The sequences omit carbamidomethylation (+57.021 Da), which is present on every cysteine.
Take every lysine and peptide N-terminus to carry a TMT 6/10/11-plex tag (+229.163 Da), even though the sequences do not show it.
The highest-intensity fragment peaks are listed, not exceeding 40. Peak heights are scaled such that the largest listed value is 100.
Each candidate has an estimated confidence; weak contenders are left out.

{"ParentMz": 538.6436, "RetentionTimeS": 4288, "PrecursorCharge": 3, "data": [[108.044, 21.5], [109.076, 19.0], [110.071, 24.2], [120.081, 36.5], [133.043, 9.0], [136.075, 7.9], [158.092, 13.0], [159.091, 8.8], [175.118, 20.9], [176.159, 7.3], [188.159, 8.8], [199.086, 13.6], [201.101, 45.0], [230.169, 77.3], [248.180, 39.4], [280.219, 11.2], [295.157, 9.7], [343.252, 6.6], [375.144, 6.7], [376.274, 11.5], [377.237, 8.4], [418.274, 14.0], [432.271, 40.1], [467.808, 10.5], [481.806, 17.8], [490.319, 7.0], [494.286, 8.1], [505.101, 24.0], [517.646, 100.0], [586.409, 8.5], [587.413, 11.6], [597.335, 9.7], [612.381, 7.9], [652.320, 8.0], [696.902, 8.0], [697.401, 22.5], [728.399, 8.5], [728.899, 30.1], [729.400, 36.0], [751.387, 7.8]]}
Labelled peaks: 175.118: y1 +R, 652.320: y5, 751.387: y6 +V, 432.271: b3²⁺ +KFE, 481.806: b4²⁺ +V, 158.092: y1-NH3, 375.144: y3-NH3, 120.081: imm F, 133.043: imm C(cam), 230.169: cleaved tag
Call: KFEVLFCGR (fairly confident)
Elemental formula: C69[13C]8H122N16[15N]2O17S; Monoisotopic mass: 1612.9165 Da; Explained intensity: 30%; Bond coverage: 3 of 8; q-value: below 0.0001; Protein match: TBC1 domain family member 1 (Tbc1d1, Q60949); Residues: 172-180; Taxon: Mus musculus; Precursor neutral mass: 1612.909 Da; Order not fixed by the main ion series: K1-E3, L5-G8

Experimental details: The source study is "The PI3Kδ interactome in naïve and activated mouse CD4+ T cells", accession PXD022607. Sampled organism(s): Mus musculus. Conditions of this sample: material: CD4+ T cell blasts; extract: streptavidin affinity purification; mixed: p110δ-AviTag vs control pull-down, unstimulated vs TCR-stimulated. The digest was prepared with trypsin. Spectra from Q Exactive Plus, fragmentation method HCD.